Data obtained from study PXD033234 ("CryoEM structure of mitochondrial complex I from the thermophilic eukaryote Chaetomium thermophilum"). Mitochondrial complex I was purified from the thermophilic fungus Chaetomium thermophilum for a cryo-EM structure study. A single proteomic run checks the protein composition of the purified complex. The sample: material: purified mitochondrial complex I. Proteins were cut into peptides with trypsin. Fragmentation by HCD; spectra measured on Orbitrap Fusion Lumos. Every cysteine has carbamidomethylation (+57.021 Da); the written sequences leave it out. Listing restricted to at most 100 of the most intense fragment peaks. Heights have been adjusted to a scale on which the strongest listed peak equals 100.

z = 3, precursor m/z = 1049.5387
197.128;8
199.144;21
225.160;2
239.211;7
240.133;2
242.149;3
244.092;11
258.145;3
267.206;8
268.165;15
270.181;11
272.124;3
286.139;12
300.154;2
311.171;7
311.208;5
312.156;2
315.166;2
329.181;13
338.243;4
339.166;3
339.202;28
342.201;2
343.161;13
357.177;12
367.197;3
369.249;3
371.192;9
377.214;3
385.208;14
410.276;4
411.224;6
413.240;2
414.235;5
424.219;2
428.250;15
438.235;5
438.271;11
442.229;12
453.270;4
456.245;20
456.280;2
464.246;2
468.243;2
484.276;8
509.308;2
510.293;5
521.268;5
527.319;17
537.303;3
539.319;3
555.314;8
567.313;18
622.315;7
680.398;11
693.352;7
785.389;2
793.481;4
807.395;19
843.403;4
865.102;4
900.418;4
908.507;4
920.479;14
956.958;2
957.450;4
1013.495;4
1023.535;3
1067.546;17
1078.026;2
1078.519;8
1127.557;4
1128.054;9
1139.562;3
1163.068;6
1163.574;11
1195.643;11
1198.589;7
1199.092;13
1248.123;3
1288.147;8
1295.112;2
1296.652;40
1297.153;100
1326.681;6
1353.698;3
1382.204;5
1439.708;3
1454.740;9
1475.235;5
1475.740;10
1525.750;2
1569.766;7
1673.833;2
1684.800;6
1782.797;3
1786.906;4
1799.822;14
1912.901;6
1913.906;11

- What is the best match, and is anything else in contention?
  VVADGIPVAAVELLDDDQMKFINATGSTTR (confident, 99%)

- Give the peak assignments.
  199.14: b2; 242.15: VAA internal; 244.09: ADG internal; 268.17: GIP internal; 270.18: b3; 286.14: VAD internal; 300.15: AVE internal; 339.20: PVAA internal; 342.20: VEL internal; 343.16: VADG internal; 357.18: ADGI internal; 367.20: b4-H2O; 371.19: AAVE internal; 377.21: y3; 385.21: b4; 413.24: AVEL internal; 414.24: a5; 424.22: b5-H2O; 438.27: PVAAV internal; 442.23: b5; 464.25: y4; 521.27: y5; 527.32: a6; 537.30: b6-H2O; 555.31: b6; 567.31: PVAAVE internal; 622.32: y6; 693.35: y7; 785.39: y14++; 807.40: y8; 900.42: y16++; 920.48: y9; 956.96: y17++; 1013.50: y18++; 1067.55: y10; 1078.03: y19++; 1127.56: y20++; 1128.05: y20++ isotope; 1163.07: y21++; 1163.57: y21++ isotope; 1195.64: y11; 1198.59: y22++; 1199.09: y22++ isotope; 1248.12: y23++; 1288.15: y24-NH3++; 1296.65: y24++; 1297.15: y24++ isotope; 1326.68: y12; 1454.74: y13; 1569.77: y14; 1684.80: y15; 1782.80: y16-NH3; 1799.82: y16; 1912.90: y17; 1913.91: y17 isotope

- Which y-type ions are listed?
  y3, y4, y5, y6, y7, y8, y9, y10, y11, y12, y13, y14, y15, y16, y17, y18, y19, y20, y21, y22, y23 and y24.

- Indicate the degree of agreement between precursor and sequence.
  Expected m/z 1049.5395; deviation -0.7 ppm.